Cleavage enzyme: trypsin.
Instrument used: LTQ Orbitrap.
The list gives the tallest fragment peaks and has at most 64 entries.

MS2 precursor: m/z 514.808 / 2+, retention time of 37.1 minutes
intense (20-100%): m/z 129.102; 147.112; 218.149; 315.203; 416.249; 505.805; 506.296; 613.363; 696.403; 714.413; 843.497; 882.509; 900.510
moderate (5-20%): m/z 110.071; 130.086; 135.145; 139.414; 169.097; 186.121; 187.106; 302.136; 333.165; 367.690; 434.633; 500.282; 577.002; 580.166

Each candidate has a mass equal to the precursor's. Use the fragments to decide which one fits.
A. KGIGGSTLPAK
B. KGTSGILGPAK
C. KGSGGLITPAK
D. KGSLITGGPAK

Best fit: C
A count of matched b and y ions gives 9 for A, 8 for B, 11 for C and 8 for D.

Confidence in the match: 99%
Explained peaks: {"315.203": "y3", "506.296": "parent-NH3(2+)", "900.510": "y10", "129.102": "y1-H2O", "714.413": "b8", "147.112": "y1", "416.249": "y4", "696.403": "b8-H2O", "505.805": "parent-H2O(2+)", "882.509": "b10", "843.497": "y9", "613.363": "b7", "218.149": "y2", "130.086": "y1-NH3", "500.282": "b6", "169.097": "b2-NH3", "186.121": "b2"}